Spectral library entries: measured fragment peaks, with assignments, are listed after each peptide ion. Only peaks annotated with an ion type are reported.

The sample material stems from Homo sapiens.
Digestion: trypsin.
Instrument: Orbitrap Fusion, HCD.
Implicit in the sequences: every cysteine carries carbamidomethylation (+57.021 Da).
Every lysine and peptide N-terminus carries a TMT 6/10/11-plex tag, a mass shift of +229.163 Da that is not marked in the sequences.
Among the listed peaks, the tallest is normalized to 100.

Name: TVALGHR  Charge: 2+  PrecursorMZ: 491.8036
175.119 [100] (y1)
110.071 [71] (imm H)
671.430 [68] (b5)
483.290 [55] (p-NH3^2+)
230.170 [50] (intact tag)
501.324 [31] (b3)
482.798 [30] (p-H2O^2+)
614.407 [26] (b4)
808.494 [23] (b6)
780.495 [22] (a6)
652.388 [19] (y6)
331.218 [14] (b1)
553.320 [13] (y5)
158.092 [11] (y1-NH3)
430.286 [11] (b2)
352.173 [8] (y3-NH3)
295.152 [7] (y2-NH3)
369.199 [6] (y3)
404.748 [6] (b6^2+)
Match confidence: high

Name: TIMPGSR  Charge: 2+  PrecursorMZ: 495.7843
575.343 [100] (b3)
444.303 [59] (b2)
175.119 [54] (y1)
230.170 [49] (intact tag)
399.198 [49] (y4-NH3)
486.779 [39] (p-H2O^2+)
729.417 [27] (b5)
660.349 [27] (y6)
331.218 [24] (b1)
416.225 [23] (y4)
816.454 [19] (b6)
547.266 [19] (y5)
158.092 [15] (y1-NH3)
788.455 [12] (a6)
242.113 [11] (internal PGS)
245.124 [9] (y2-NH3)
112.087 [9] (imm R-NH3)
547.345 [9] (a3)
303.223 [9] (a1)
416.308 [6] (a2)
224.103 [6] (internal PGS-H2O)
530.241 [6] (y5-NH3)
Match confidence: fairly high

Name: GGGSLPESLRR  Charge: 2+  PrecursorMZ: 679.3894
175.119 [100] (y1)
670.881 [94] (p-NH3^2+)
1183.665 [46] (b10)
670.388 [44] (p-H2O^2+)
230.170 [40] (intact tag)
592.336 [26] (b10^2+)
331.217 [19] (y2)
827.449 [14] (b7)
1155.665 [10] (a10)
531.335 [9] (y4)
1027.557 [8] (b9)
914.478 [6] (b8)
112.087 [6] (imm R-NH3)
757.431 [5] (y6)
740.412 [4] (y6-NH3)
Match confidence: fairly high

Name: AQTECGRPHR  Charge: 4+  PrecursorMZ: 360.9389
301.207 [100] (b1)
230.170 [77] (intact tag)
175.119 [77] (y1)
391.695 [51] (y6^2+)
409.230 [50] (y3)
273.212 [39] (a1)
429.266 [37] (b2)
311.680 [29] (y5^2+)
102.055 [22] (imm E)
447.212 [22] (y7-H2O^2+)
456.216 [21] (y7^2+)
110.071 [20] (imm H)
133.043 [15] (imm C(cam))
605.327 [14] (y5-NH3)
383.182 [13] (y6-NH3^2+)
158.092 [12] (y1-NH3)
512.304 [12] (b3-H2O)
112.087 [11] (imm R-NH3)
235.119 [10] (internal PH)
530.315 [10] (b3)
513.282 [10] (b3-NH3)
401.272 [9] (a2)
207.124 [8] (internal PH-CO)
765.355 [8] (y6-NH3)
502.318 [7] (a3)
205.119 [7] (y3^2+)
374.161 [7] (internal CGR)
412.238 [5] (b2-NH3)
506.740 [5] (y8^2+)
Match confidence: high